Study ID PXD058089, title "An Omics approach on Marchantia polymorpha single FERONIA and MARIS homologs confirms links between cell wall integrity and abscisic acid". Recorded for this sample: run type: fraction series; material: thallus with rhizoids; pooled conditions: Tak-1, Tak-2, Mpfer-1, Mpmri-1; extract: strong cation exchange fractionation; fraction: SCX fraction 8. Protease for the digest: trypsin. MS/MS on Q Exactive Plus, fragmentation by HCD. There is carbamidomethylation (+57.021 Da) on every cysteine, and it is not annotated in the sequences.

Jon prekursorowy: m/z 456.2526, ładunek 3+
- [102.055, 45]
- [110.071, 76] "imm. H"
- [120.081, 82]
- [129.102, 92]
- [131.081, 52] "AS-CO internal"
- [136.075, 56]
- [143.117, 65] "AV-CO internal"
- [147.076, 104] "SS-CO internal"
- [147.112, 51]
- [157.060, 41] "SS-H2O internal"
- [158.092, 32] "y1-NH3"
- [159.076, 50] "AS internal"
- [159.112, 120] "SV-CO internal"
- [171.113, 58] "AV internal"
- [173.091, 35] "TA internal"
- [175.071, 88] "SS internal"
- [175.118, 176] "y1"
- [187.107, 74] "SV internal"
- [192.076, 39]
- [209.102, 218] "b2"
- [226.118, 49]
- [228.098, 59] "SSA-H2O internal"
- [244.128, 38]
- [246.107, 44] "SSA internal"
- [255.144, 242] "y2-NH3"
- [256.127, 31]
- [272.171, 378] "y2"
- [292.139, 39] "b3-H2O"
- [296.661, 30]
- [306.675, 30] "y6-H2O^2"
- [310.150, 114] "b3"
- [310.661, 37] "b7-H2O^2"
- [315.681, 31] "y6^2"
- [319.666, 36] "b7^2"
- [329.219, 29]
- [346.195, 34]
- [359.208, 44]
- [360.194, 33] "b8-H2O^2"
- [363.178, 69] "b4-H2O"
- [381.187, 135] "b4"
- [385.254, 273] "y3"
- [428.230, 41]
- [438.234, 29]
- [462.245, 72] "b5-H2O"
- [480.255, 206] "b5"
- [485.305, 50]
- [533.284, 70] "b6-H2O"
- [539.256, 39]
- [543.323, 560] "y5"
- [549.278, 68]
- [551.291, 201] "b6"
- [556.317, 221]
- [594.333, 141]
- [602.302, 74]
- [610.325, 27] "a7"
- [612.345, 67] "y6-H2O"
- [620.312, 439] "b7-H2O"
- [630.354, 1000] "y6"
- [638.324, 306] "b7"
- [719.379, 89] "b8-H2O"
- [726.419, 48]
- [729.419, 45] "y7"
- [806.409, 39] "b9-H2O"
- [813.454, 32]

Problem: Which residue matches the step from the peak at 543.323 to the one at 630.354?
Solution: It works out to 87.031, which fits serine (S) (residue mass 87.032).

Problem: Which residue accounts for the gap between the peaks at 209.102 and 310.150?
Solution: Difference 101.048, in line with threonine (T) (residue mass 101.048).

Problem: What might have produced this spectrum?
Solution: AHTAVASVSSAIPR (99%)

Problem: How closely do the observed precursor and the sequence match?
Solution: Calc. m/z 456.2528, error -0.4 ppm.

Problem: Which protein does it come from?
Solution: 2Fe-2S ferredoxin-type domain-containing protein (AXG93_2189s1160, A0A176WT78), residues 14 to 27; the same sequence is also encoded elsewhere (other genes: 1).

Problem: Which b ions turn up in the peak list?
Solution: b2, b3, b4, b5, b6 and b7.

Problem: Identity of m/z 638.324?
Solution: m/z: 638.324 | Ion: b7 | Description: the first 7 residues (AHTAVAS), charge 1+